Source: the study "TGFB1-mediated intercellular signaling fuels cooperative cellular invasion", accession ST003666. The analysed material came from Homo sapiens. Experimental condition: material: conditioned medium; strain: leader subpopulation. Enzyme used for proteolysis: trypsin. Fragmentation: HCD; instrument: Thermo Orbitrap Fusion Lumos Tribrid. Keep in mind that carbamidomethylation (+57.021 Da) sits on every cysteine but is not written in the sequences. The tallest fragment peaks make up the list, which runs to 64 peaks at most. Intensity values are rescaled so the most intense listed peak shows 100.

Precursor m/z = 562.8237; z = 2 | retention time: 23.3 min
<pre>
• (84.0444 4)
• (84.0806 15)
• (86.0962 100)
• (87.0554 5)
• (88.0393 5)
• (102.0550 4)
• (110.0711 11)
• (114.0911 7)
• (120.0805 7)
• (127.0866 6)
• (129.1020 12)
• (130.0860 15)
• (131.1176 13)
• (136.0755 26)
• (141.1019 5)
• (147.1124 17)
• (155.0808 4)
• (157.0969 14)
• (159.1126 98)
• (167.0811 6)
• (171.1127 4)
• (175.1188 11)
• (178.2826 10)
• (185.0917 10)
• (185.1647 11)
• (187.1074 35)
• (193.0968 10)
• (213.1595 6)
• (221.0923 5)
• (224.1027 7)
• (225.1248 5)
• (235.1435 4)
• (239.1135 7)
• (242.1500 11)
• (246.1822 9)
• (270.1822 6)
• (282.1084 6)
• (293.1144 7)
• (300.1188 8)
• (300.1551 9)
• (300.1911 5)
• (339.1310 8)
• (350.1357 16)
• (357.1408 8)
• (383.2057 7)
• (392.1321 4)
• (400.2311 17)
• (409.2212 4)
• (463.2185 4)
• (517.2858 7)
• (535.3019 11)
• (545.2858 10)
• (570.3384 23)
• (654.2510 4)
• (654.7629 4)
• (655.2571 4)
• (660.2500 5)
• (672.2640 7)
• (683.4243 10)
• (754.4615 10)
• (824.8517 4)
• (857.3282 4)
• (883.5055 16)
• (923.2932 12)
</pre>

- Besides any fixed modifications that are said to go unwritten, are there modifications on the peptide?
  No, nothing to report.

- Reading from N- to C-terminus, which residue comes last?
  That is arginine (R).

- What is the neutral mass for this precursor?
  1123.633 Da. Working: subtract the proton mass 1.00728 from the m/z, then multiply by 2.

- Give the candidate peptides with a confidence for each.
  {"LQEALGLPAGR": 0.99}

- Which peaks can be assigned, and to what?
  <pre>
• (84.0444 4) imm E-H2O
• (84.0806 15) ?
• (86.0962 100) imm L/I
• (87.0554 5) ?
• (88.0393 5) ?
• (102.0550 4) imm E
• (110.0711 11) ?
• (114.0911 7) ?
• (120.0805 7) ?
• (127.0866 6) ?
• (129.1020 12) ?
• (130.0860 15) ?
• (131.1176 13) ?
• (136.0755 26) ?
• (141.1019 5) ?
• (147.1124 17) ?
• (155.0808 4) ?
• (157.0969 14) ?
• (159.1126 98) ?
• (167.0811 6) ?
• (171.1127 4) ?
• (175.1188 11) y1
• (178.2826 10) ?
• (185.0917 10) ?
• (185.1647 11) ?
• (187.1074 35) ?
• (193.0968 10) ?
• (213.1595 6) ?
• (221.0923 5) ?
• (224.1027 7) ?
• (225.1248 5) b2-NH3
• (235.1435 4) ?
• (239.1135 7) ?
• (242.1500 11) b2
• (246.1822 9) ?
• (270.1822 6) ?
• (282.1084 6) ?
• (293.1144 7) ?
• (300.1188 8) ?
• (300.1551 9) ?
• (300.1911 5) ?
• (339.1310 8) ?
• (350.1357 16) ?
• (357.1408 8) ?
• (383.2057 7) y4-NH3
• (392.1321 4) ?
• (400.2311 17) y4
• (409.2212 4) ?
• (463.2185 4) ?
• (517.2858 7) ?
• (535.3019 11) ?
• (545.2858 10) ?
• (570.3384 23) y6
• (654.2510 4) ?
• (654.7629 4) ?
• (655.2571 4) ?
• (660.2500 5) ?
• (672.2640 7) ?
• (683.4243 10) y7
• (754.4615 10) y8
• (824.8517 4) ?
• (857.3282 4) ?
• (883.5055 16) y9
• (923.2932 12) ?
</pre>

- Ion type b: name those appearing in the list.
  b2.

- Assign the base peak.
  mz=86.0962; ion=imm L/I; description=the immonium ion of leucine or isoleucine

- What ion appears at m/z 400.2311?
  The ion at m/z 400.2311 is y4, corresponding to the last 4 residues (PAGR), charge 1+.